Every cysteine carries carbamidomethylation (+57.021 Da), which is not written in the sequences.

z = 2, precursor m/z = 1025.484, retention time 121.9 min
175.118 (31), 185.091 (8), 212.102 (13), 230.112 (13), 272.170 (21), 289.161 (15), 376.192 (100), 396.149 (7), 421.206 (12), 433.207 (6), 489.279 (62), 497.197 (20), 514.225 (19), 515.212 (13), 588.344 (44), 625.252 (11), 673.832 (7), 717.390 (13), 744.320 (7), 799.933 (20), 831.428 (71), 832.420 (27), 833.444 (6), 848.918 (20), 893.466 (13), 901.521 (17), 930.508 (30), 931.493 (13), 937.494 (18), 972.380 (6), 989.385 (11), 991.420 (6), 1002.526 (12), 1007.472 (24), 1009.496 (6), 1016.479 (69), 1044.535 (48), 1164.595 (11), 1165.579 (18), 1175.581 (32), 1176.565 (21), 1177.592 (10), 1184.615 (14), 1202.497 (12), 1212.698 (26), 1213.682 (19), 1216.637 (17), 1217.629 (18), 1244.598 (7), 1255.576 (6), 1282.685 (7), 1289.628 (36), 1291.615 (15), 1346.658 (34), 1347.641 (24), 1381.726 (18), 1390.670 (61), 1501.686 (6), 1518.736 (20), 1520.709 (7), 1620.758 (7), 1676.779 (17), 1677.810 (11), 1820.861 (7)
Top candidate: QTGSGTQTNMNVNEVISNR [very high, 99%]
Modifications: none
Intensity explained: 57%
Cleavages seen: 15 of 18
Ion assignments: 175.118: y1 | 289.161: y2 | 376.192: y3 | 489.279: y4 | 588.344: y5 | 717.390: y6 | 831.428: y7 | 930.508: y8 | 1044.535: y9 | 1175.581: y10 | 1289.628: y11 | 1390.670: y12 | 1518.736: y13 | 1676.779: y15 | 1820.861: y17 | 230.112: b2 | 1501.686: y13-NH3 | 212.102: b2-H2O | 514.225: b6-H2O | 515.212: b6-NH3 | 744.320: b8-NH3 | 989.385: b10-NH3 | 1202.497: b12-NH3 | 1016.479: precursor-H2O++

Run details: The origin of the sample is Homo sapiens. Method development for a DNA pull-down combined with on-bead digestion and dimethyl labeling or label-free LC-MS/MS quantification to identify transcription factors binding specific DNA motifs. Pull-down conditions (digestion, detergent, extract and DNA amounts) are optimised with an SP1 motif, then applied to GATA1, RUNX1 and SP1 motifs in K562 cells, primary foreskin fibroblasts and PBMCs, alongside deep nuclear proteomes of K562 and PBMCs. Sample details: strain: K562; treatment: none (nuclear proteome); extract: nuclear extract, FASP digest; method: label-free, SAX fractionation; fraction: SAX pH 11. Ion dissociation was performed by HCD.